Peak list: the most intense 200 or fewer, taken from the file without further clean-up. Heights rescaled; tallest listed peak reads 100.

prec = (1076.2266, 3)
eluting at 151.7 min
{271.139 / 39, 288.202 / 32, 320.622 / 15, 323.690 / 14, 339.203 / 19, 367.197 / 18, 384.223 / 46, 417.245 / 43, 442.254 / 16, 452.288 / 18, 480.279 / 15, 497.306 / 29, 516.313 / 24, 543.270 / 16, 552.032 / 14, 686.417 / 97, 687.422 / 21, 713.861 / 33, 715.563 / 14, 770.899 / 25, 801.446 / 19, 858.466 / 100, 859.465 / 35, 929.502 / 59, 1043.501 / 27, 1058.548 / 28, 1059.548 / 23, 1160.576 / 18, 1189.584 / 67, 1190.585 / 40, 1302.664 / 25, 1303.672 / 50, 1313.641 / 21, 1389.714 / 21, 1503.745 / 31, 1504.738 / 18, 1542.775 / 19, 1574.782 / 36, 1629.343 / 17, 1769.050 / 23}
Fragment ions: 858.466 -> y8, 686.417 -> y6, 1189.584 -> y11, 929.502 -> y9, 384.223 -> b4, 417.245 -> y3, 1190.585 -> y11 13C, 271.139 -> b3, 1574.782 -> y15, 859.465 -> y8 13C, 288.202 -> y2, 1503.745 -> y14, 497.306 -> b5, 1058.548 -> y10, 1043.501 -> b11, 1302.664 -> y12, 516.313 -> y4, 1059.548 -> y10 13C, 1389.714 -> y13, 687.422 -> y6 13C, 1313.641 -> b14, 801.446 -> y7, 1504.738 -> y14 13C, 367.197 -> b4-NH3, 480.279 -> b5-NH3
Top candidate: QAAIISAEGDSQAALLIANSLMEAGDGLVELR (confidence 99%)
Theoretical neutral mass: 3225.6551 Da; Precursor error: +0.9 ppm; Matched intensity: 75%; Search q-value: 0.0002; Protein match: Prohibitin (PHB1, A0A671W5R5); Protein's organism: Sparus aurata; Measured neutral mass: 3225.658 Da; Stretches of unproven order: Q1-A3, S6-S11, Q12-A14, G27-L28, L31-R32

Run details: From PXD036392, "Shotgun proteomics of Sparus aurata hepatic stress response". Sample source (organism): Sparus aurata. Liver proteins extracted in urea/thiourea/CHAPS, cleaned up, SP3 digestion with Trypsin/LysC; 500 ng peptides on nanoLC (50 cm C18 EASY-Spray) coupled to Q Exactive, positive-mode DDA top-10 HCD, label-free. The sample: material: liver; trial: hypoxia; time: 48 h. Enzymatic digestion was performed using trypsin. For these measurements the instrument was Q Exactive.